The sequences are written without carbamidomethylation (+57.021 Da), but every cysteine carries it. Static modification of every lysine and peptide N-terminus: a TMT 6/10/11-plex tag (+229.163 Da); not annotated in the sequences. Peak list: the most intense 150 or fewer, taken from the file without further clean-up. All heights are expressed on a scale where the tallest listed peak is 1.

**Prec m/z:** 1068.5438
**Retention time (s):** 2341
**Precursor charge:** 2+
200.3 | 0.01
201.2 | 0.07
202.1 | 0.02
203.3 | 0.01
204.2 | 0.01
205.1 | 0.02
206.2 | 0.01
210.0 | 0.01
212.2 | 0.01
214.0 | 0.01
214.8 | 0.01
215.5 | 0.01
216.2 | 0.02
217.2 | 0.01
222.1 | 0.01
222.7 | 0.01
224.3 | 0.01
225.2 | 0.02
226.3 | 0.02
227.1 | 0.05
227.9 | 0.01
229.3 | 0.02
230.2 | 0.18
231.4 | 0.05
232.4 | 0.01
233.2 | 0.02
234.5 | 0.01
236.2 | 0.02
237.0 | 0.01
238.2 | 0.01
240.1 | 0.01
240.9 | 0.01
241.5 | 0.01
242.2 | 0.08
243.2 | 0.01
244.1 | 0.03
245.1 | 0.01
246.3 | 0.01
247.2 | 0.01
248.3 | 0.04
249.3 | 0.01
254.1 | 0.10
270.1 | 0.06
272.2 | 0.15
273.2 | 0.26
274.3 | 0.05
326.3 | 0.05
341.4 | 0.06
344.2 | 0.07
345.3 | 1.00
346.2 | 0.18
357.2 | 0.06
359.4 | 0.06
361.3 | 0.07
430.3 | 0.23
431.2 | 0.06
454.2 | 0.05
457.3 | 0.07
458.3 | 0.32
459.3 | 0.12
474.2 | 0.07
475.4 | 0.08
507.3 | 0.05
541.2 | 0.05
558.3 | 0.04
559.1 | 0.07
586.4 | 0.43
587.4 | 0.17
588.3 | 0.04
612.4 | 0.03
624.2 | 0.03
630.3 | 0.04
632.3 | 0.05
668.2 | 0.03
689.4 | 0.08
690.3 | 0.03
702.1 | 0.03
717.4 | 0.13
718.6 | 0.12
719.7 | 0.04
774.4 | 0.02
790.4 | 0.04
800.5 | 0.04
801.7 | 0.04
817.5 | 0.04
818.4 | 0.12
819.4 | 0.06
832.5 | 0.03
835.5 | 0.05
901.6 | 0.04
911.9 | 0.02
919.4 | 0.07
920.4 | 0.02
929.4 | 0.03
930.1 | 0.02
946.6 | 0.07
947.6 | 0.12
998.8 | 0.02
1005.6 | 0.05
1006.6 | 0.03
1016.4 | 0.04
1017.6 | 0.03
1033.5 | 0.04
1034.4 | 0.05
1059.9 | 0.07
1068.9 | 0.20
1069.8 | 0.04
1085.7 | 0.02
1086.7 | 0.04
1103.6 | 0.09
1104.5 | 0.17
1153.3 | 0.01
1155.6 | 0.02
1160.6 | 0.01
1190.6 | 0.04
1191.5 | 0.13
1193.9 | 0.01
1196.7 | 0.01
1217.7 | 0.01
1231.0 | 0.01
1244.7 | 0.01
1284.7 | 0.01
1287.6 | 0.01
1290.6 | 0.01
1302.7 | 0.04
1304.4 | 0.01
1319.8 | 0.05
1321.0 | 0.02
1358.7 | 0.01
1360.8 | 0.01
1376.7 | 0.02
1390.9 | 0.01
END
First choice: DIQMTQSPSSLSASLGER
Confidence: very strong
Mods: only the fixed ones
Chemical formula: C85[13C]4H151N24[15N]O33S
Calculated monoisotopic mass: 2135.0731 Da
Bond coverage: 12 of 17
Neutral mass: 2135.073 Da
Order not shown by the fragments: P8-S9, L11-S12, A13-S14, G16-R18
Peaks accounted for: [(361.3, "y3"), (474.2, "y4"), (632.3, "y6"), (832.5, "y8"), (919.4, "y9"), (1103.6, "y11"), (1190.6, "y12"), (345.3, "b1"), (458.3, "b2"), (586.4, "b3"), (717.4, "b4"), (818.4, "b5"), (946.6, "b6"), (1033.5, "b7"), (344.2, "y3-NH3"), (457.3, "y4-NH3"), (901.6, "y9-H2O"), (1085.7, "y11-H2O"), (1086.7, "y11-NH3"), (800.5, "b5-H2O"), (929.4, "b6-NH3"), (1016.4, "b7-NH3"), (430.3, "a2"), (689.4, "a4"), (790.4, "a5"), (1005.6, "a7"), (459.3, "b2 iso1"), (587.4, "b3 iso1"), (819.4, "b5 iso1"), (920.4, "y9 iso1"), (1017.6, "b7-NH3 iso1")]

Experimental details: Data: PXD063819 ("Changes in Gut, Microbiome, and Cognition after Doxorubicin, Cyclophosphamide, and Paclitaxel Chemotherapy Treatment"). The biological material was derived from Mus musculus. Cleavage enzyme: trypsin. Spectra were acquired on Orbitrap Eclipse. Expect fragment mass errors of up to 0.5 m/z.